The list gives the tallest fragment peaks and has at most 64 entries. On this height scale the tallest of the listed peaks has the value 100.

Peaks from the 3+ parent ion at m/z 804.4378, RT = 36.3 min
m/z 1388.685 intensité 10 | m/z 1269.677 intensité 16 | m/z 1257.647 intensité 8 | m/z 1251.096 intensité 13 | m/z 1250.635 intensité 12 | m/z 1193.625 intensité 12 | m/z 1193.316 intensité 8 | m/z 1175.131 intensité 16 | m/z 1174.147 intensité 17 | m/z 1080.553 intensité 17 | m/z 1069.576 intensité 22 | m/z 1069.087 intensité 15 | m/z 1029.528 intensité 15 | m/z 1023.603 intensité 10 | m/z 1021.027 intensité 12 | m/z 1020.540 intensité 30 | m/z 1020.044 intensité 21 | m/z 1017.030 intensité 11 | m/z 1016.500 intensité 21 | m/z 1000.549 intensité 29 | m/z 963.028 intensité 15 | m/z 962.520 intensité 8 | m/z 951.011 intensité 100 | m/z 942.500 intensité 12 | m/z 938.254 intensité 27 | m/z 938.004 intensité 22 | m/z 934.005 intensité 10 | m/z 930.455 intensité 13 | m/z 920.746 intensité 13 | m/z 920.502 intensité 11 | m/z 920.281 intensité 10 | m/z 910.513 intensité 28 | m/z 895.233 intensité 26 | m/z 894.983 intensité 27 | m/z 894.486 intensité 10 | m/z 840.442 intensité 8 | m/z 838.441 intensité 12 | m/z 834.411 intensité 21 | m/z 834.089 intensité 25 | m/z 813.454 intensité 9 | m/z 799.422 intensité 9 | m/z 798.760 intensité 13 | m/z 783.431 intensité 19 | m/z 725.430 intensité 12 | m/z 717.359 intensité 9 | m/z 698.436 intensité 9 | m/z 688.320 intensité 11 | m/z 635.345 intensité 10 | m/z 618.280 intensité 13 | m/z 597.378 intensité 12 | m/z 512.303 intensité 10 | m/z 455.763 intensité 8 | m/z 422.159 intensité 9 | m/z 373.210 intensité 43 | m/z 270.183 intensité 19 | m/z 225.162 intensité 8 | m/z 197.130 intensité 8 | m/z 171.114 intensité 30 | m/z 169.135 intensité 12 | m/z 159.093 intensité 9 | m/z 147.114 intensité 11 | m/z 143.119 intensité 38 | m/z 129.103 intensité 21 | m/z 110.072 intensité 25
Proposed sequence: VRDLLQANIMDIVNKAEDPEK - 90%
Modifications: none | Error: +16.1 ppm | Matched intensity: 31% | Backbone bonds with an ion: 13 of 20 | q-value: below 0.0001 | Protein's organism: Acididesulfobacillus acetoxydans | Observed mass: 2410.292 Da | Order taken from the database: V1-D3, A7-N8, N14-K15, A16-E17, P19-E20
Fragment annotation:
m/z 1388.685 intensité 10 [y12+] | m/z 1269.677 intensité 16 [b11+] | m/z 1257.647 intensité 8 [y11+] | m/z 1251.096 intensité 13 [?] | m/z 1250.635 intensité 12 [?] | m/z 1193.625 intensité 12 [?] | m/z 1193.316 intensité 8 [?] | m/z 1175.131 intensité 16 [?] | m/z 1174.147 intensité 17 [?] | m/z 1080.553 intensité 17 [?] | m/z 1069.576 intensité 22 [?] | m/z 1069.087 intensité 15 [?] | m/z 1029.528 intensité 15 [y9+] | m/z 1023.603 intensité 10 [b9+] | m/z 1021.027 intensité 12 [y18++] | m/z 1020.540 intensité 30 [b18++ isotope] | m/z 1020.044 intensité 21 [b18++] | m/z 1017.030 intensité 11 [?] | m/z 1016.500 intensité 21 [?] | m/z 1000.549 intensité 29 [?] | m/z 963.028 intensité 15 [b17++ isotope] | m/z 962.520 intensité 8 [b17++] | m/z 951.011 intensité 100 [?] | m/z 942.500 intensité 12 [?] | m/z 938.254 intensité 27 [?] | m/z 938.004 intensité 22 [?] | m/z 934.005 intensité 10 [?] | m/z 930.455 intensité 13 [y8+] | m/z 920.746 intensité 13 [?] | m/z 920.502 intensité 11 [?] | m/z 920.281 intensité 10 [?] | m/z 910.513 intensité 28 [b8+] | m/z 895.233 intensité 26 [?] | m/z 894.983 intensité 27 [?] | m/z 894.486 intensité 10 [?] | m/z 840.442 intensité 8 [?] | m/z 838.441 intensité 12 [?] | m/z 834.411 intensité 21 [?] | m/z 834.089 intensité 25 [?] | m/z 813.454 intensité 9 [?] | m/z 799.422 intensité 9 [?] | m/z 798.760 intensité 13 [prec-NH3+++] | m/z 783.431 intensité 19 [?] | m/z 725.430 intensité 12 [b6+] | m/z 717.359 intensité 9 [?] | m/z 698.436 intensité 9 [?] | m/z 688.320 intensité 11 [y6+] | m/z 635.345 intensité 10 [b11++] | m/z 618.280 intensité 13 [?] | m/z 597.378 intensité 12 [b5+] | m/z 512.303 intensité 10 [b9++] | m/z 455.763 intensité 8 [b8++] | m/z 422.159 intensité 9 [?] | m/z 373.210 intensité 43 [y3+] | m/z 270.183 intensité 19 [?] | m/z 225.162 intensité 8 [?] | m/z 197.130 intensité 8 [?] | m/z 171.114 intensité 30 [?] | m/z 169.135 intensité 12 [?] | m/z 159.093 intensité 9 [?] | m/z 147.114 intensité 11 [y1+] | m/z 143.119 intensité 38 [?] | m/z 129.103 intensité 21 [y1-H2O+] | m/z 110.072 intensité 25 [?]

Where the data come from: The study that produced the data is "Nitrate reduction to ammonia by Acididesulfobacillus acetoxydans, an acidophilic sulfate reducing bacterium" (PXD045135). The sample comes from Acididesulfobacillus acetoxydans. Acididesulfobacillus acetoxydans, an acidophilic sulfate reducer, was grown with nitrate or sulfate as electron acceptor to find enzymes of dissimilatory nitrate reduction to ammonium. Comparative proteomics of four biological replicates per condition was performed. Recorded for this sample: strain: DSM 29876; material: cells; medium: anoxic basal medium with glycerol and yeast extract; time: mid-exponential phase; treatment: sulfate as electron acceptor (20 mM sulfate). The proteins had been digested by trypsin. MS instrument: Orbitrap Exploris 480 | fragmentation: HCD.